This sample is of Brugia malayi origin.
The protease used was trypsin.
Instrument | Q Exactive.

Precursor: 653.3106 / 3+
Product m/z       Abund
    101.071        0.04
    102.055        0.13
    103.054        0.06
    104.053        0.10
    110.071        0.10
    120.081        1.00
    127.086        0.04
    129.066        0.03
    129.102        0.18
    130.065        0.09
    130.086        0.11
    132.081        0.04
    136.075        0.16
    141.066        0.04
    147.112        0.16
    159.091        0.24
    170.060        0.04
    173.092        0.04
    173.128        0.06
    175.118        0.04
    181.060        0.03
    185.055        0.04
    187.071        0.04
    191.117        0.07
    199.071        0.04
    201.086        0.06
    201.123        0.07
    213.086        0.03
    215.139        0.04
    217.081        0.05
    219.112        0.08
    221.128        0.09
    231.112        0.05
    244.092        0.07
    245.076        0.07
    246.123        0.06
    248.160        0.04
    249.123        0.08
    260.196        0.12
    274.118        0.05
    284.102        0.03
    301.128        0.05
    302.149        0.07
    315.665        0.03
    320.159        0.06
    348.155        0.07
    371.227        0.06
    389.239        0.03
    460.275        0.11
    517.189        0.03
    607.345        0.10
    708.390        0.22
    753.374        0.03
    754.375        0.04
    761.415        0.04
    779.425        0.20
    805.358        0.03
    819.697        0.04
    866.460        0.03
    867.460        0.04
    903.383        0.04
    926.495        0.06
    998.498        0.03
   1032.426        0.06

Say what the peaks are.
- 147.112: y1
- 260.196: y2
- 389.239: y3
- 460.275: y4
- 607.345: y5
- 708.390: y6
- 779.425: y7
- 926.495: y8
- 201.123: b2
- 903.383: b8
- 1032.426: b9
- 129.102: y1-18
- 130.086: y1-17
- 371.227: y3-18
- 761.415: y7-18
- 173.128: a2
- 173.092: int. AT
- 187.071: int. EG
- 191.117: int. FA-28
- 199.071: int. TD-18
- 201.086: int. AE
- 217.081: int. TD
- 219.112: int. FA
- 221.128: int. TF-28
- 231.112: int. TF-18
- 244.092: int. NE
- 245.076: int. DE
- 246.123: int. SW-28
- 249.123: int. TF
- 274.118: int. SW
- 301.128: int. WN
- 302.149: int. FAT-18
- 320.159: int. FAT
- 348.155: int. EFA
- 102.055: imm. E
- 120.081: imm. F
- 159.091: imm. W

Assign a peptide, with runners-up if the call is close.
{"ISWNEGTDEFATFAEIK": "99%"}

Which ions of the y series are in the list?
y1, y2, y3, y4, y5, y6, y7 and y8.

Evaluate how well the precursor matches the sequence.
The calculated m/z equals 653.3108; accordingly, the error equals -0.3 ppm.

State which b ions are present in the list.
b2, b8 and b9.